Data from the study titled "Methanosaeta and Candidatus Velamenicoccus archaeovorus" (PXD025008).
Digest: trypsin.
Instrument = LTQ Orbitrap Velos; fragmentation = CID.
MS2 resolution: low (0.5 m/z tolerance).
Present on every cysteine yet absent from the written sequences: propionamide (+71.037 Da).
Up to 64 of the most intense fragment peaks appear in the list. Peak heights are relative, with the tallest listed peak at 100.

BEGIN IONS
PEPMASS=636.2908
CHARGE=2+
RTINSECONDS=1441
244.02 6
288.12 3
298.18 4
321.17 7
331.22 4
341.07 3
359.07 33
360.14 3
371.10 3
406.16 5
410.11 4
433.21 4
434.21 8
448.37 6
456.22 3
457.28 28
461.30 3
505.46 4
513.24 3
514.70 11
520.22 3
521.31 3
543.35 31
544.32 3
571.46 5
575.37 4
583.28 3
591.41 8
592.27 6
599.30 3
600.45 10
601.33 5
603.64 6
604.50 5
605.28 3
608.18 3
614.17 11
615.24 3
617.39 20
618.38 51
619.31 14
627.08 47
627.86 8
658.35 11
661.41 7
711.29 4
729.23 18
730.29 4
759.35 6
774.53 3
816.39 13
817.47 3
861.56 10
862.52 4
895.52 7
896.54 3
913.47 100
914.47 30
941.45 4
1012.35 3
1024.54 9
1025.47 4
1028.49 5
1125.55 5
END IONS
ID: AGDDPGTDPDALK, firm, 99%
Elemental formula: C52H82N14O23; Calculated monoisotopic mass: 1270.5677 Da; Precursor error: -0.5 ppm; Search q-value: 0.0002; Neutral mass: 1270.567 Da
Labelled peaks:
244.02	b3
331.22	y3
341.07	b4-18
359.07	b4
360.14	b4 13C
456.22	b5
457.28	y9(2+)
513.24	b6
514.70	y10(2+)
543.35	y5
544.32	y5 13C
614.17	b7
615.24	b7 13C
627.08	precursor-18(2+)
658.35	y6
711.29	b8-18
729.23	b8
730.29	b8 13C
759.35	y7
816.39	y8
817.47	y8 13C
895.52	y9-18
896.54	y9-18 13C
913.47	y9
914.47	y9 13C
941.45	b10
1012.35	b11
1028.49	y10